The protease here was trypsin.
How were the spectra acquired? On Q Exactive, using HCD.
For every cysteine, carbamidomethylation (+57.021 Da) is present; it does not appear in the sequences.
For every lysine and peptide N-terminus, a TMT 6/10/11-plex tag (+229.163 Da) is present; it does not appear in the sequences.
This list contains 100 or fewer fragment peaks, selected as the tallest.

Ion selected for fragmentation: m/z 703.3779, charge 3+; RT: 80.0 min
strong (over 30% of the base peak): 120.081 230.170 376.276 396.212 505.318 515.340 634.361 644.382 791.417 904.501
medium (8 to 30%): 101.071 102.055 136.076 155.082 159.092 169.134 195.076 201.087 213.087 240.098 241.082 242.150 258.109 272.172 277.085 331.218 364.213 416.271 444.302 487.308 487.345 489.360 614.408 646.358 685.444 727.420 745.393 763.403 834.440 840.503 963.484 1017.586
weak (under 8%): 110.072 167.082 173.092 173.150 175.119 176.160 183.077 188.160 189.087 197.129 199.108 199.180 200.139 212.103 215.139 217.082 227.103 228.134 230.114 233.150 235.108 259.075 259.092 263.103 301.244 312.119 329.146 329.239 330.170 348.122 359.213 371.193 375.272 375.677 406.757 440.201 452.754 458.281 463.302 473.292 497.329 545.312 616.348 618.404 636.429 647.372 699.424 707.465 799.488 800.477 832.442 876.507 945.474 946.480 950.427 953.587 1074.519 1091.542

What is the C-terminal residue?
That is lysine (K).

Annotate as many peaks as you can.
376.276: y(1)+
505.318: y(2)+
634.361: y(3)+
763.403: y(4)+
834.440: y(5)+
963.484: y(6)+
1091.542: y(7)+
331.218: b(1)+
444.302: b(2)+
515.340: b(3)+
644.382: b(4)+
791.417: b(5)+
904.501: b(6)+
1017.586: b(7)+
487.308: y(2)-H2O+
616.348: y(3)-H2O+
745.393: y(4)-H2O+
945.474: y(6)-H2O+
1074.519: y(7)-NH3+
497.329: b(3)-H2O+
727.420: b(5)-CH4SO+
840.503: b(6)-CH4SO+
953.587: b(7)-CH4SO+
487.345: a(3)+
876.507: a(6)+
173.092: internal AE-CO
183.077: internal AE-H2O
201.087: internal AE
230.114: internal QE-CO
240.098: internal QE-H2O
241.082: internal EE-H2O
242.150: internal LQ
258.109: internal QE
259.075: internal EM(ox)-H2O
259.092: internal EE
277.085: internal EM(ox)
329.146: internal QEA
348.122: internal AEM(ox)
371.193: internal LQE
101.071: immonium Q
102.055: immonium E
230.170: intact tag

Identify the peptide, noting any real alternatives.
TLAEM(ox)LLQEAEEEK
Probability correct: 99%
Lower-ranked matches: none found

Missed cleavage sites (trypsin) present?
None.

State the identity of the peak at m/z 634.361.
Ion: y(3)+. m/z: 634.361. Corresponds to the last 3 residues (EEK), charge 1+.